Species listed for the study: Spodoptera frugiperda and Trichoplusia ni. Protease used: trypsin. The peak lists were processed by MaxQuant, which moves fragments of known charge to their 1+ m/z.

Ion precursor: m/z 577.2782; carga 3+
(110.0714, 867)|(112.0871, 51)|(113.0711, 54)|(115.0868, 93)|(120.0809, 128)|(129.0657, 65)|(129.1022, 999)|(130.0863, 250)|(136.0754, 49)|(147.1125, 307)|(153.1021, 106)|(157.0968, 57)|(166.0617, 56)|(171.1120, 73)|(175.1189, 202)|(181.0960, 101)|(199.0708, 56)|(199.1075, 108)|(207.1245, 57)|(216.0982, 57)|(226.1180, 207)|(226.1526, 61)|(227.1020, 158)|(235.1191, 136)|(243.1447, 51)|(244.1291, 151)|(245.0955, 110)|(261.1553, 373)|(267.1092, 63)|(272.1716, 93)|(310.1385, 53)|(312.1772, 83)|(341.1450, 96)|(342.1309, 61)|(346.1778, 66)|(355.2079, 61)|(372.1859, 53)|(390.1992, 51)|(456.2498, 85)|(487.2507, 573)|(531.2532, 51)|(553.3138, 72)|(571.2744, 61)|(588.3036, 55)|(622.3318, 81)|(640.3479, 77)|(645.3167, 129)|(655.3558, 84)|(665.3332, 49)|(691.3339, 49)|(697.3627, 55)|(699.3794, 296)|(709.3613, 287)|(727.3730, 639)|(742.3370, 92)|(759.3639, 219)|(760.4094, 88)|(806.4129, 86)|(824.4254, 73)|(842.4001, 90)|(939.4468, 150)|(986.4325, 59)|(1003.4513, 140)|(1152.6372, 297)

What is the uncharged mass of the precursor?
1728.813 Da, found by subtracting 1.00728 from the m/z and multiplying the difference by 3.

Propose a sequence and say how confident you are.
TPRPTSSPM[+15.9949]NGTPENK
Confidence: confident
Close rivals: none

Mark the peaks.
imm R-NH3	112.0871
y1-H2O	129.1022
y1-NH3	130.0863
y1	147.1125
a2	171.1120
b2-H2O	181.0960
b2	199.1075
int. PE	227.1020
y2-H2O	243.1447
y4++	244.1291
int. PM[+15.9949]	245.0955
y2	261.1553
int. PEN	341.1450
b3	355.2079
y3-H2O	372.1859
y3	390.1992
y4	487.2507
b5	553.3138
parent-H2O+++	571.2744
y5	588.3036
b6-H2O	622.3318
y6	645.3167
a7	699.3794
b7-H2O	709.3613
b7	727.3730
y7-NH3	742.3370
y7	759.3639
b8-H2O	806.4129
b8	824.4254
y8-CH4SO	842.4001
y9-CH4SO	939.4468
y9-NH3	986.4325
y9	1003.4513

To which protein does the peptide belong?
dynamin GTPase (LOC118263432, A0A9R0CW82, Spodoptera frugiperda), residues 530 to 545.

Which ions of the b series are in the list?
b2, b3, b5, b7 and b8.